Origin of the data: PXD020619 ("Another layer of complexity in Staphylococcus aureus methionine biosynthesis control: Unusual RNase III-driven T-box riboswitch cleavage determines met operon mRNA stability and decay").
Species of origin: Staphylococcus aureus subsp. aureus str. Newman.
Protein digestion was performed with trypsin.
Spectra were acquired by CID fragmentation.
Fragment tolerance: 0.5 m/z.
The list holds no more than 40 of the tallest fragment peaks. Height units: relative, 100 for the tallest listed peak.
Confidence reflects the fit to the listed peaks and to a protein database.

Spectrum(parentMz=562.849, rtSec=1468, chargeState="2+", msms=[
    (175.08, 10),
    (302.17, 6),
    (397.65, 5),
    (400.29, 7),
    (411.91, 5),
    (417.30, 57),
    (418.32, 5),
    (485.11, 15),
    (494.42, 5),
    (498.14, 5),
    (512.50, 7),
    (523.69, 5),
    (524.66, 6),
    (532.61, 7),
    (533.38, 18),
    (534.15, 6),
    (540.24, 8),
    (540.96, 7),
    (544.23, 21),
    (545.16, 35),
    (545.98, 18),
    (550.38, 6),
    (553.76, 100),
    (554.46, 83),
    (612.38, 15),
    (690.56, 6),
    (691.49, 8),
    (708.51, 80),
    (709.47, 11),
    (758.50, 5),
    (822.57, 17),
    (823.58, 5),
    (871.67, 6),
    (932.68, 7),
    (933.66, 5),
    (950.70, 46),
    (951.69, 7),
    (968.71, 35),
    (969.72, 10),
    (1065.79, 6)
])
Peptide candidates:
1) RPIILDNKR - 0.99
Modified residues: none | Calculated mass: 1123.6826 Da | Bonds covered: 6 of 8 | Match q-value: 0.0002 | Neutral mass: 1123.683 Da | Stretches of unproven order: I4-D6
Labelled peaks: 175.08 y1, 400.29 y3-NH3, 411.91 b7++, 417.30 y3, 418.32 y3 M+1, 485.11 y8++, 553.76 precursor-H2O++, 690.56 b6-H2O, 691.49 b6-NH3, 708.51 b6, 709.47 b6 M+1, 758.50 y6, 822.57 b7, 823.58 b7 M+1, 871.67 y7, 932.68 b8-H2O, 950.70 b8, 968.71 y8, 969.72 y8 M+1